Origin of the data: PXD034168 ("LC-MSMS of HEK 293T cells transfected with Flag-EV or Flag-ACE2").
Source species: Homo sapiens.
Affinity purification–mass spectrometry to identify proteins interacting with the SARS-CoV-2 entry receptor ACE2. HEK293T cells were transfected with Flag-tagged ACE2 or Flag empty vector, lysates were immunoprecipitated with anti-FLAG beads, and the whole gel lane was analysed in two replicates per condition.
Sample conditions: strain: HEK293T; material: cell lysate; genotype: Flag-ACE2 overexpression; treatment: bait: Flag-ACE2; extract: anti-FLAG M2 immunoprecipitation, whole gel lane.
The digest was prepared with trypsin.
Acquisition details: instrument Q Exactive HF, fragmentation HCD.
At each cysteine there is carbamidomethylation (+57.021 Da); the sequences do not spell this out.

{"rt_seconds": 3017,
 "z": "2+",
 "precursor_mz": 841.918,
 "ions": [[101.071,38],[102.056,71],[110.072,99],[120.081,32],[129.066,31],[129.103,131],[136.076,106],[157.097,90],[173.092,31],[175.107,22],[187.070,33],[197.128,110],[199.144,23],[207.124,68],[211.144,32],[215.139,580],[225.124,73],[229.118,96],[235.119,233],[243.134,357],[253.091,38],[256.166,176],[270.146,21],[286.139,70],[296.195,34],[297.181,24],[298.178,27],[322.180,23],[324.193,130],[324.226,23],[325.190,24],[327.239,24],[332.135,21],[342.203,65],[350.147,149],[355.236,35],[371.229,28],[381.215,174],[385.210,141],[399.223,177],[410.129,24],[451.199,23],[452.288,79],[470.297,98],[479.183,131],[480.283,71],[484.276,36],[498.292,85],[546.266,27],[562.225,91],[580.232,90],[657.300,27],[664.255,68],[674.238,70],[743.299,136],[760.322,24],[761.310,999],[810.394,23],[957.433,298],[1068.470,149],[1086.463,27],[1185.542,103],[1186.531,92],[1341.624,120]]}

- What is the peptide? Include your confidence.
  EIVGVVEPVPHDETY
Est. probability: 99%

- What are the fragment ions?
  a1 (102.056); immonium H (110.072); int(VG-CO) (129.103); immonium Y (136.076); int(VG) (157.097); int(PV) (197.128); int(VV) (199.144); int(PH-CO) (207.124); a2 (215.139); b2-H2O (225.124); int(VE) (229.118); int(PH) (235.119); b2 (243.134); int(HD) (253.091); int(VGV) (256.166); b3-H2O (324.193); b3 (342.203); int(PHD) (350.147); int(VGVV) (355.236); a4 (371.229); b4-H2O (381.215); int(GVVE) (385.210); b4 (399.223); a5 (470.297); b5-H2O (480.283); b5 (498.292); int(PVPHD) (546.266); int(PHDET) (580.232); y5 (664.255); y6-H2O (743.299); y6 (761.310); y8 (957.433); y9-H2O (1068.470); y9 (1086.463); y10 (1185.542); y12 (1341.624)

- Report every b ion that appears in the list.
  b2, b3, b4 and b5.

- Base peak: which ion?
  The peak at m/z 761.310 belongs to y6, i.e. the last 6 residues (PHDETY), charge 1+.

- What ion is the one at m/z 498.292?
  The ion observed at m/z 498.292 is b5. It represents the first 5 residues (EIVGV), charge 1+.

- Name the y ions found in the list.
  y5, y6, y8, y9, y10 and y12.